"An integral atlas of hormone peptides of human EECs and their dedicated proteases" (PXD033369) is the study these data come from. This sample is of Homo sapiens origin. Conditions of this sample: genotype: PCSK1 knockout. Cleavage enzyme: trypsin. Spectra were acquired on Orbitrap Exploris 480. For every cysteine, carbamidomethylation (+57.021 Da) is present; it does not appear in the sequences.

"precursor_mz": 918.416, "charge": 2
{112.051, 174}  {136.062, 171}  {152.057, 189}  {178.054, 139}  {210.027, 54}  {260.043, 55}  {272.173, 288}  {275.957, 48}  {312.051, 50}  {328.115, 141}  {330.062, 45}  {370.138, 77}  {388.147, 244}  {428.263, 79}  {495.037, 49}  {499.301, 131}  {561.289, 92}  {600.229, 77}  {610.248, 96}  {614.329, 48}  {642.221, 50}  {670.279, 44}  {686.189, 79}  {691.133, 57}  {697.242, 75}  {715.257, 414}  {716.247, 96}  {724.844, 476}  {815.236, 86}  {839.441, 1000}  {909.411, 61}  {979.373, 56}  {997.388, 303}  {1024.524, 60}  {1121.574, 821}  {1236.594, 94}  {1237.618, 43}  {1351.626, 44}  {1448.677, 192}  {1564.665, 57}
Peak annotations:
ion	m/z
y2 +PR	272.173
y4 +GV	428.263
y5 +A	499.301
y6 +D	614.329
y8 +PQ	839.441
y10 +GQ	1024.524
y11 +P	1121.574
y11(2+)	561.289
y12 +D	1236.594
y13 +D	1351.626
y14 +P	1448.677
y14(2+)	724.844
b5	388.147
b7 +PD	600.229
b8 +D	715.257
b11 +PGQ	997.388
b17	1564.665
b5-18	370.138
b8-18	697.242
b11-18	979.373
p-18(2+)	909.411
internal DPD	328.115
internal PDDPGQ	610.248
Match: AGSGDPDDPGQPQDAGVPR
Confidence in the match: high
Modifications: none; Elemental formula: C74H114N24O31; Share of listed intensity explained: 78%; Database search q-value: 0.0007; Source protein: Retinoic acid receptor responder protein 1 (RARRES1, P49788); Residues: 38-56; Precursor neutral mass: 1834.817 Da; Cleavage: one end was not made by the enzyme; Order taken from the database: A1-D5, G10-Q11, P12-Q13, G16-V17, P18-R19